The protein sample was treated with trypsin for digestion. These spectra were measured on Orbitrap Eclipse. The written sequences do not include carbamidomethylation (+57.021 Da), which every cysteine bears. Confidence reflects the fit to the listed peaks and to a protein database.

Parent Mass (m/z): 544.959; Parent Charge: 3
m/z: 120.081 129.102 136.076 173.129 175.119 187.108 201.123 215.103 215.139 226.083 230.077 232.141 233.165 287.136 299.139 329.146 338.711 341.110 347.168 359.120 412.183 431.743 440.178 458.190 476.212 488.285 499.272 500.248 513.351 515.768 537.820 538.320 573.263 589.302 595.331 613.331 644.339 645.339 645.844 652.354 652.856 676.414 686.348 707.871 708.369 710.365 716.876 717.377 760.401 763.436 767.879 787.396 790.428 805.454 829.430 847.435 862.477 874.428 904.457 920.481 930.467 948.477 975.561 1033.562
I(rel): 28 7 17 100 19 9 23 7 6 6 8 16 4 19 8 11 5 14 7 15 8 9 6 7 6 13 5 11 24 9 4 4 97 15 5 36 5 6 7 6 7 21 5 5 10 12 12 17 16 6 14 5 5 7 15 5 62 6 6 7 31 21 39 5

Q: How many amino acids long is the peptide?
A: Number of residues: 14.

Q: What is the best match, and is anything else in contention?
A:
1) SLENDVLGEYPIKR (0.99)

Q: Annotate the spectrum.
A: 136.076 (imm(Y)); 173.129 (a2); 175.119 (y1); 187.108 (int. DV-CO); 201.123 (b2); 215.103 (int. DV); 230.077 (int. ND); 329.146 (int. NDV); 338.711 (y5^2); 341.110 (int. END-H2O); 359.120 (int. END); 431.743 (y7^2); 458.190 (int. ENDV); 488.285 (y8^2); 513.351 (y4); 537.820 (y9^2); 538.320 (y9^2 13C); 595.331 (y10^2); 652.354 (y11^2); 652.856 (y11^2 13C); 676.414 (y5); 707.871 (y12-H2O^2); 708.369 (y12-NH3^2); 716.876 (y12^2); 717.377 (y12^2 13C); 805.454 (y6); 862.477 (y7); 975.561 (y8)

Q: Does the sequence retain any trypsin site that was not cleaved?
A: Yes: after K13 (1 in all).

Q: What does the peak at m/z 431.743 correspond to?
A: The ion y7^2 accounts for m/z 431.743: the last 7 residues (GEYPIKR), charge 2+.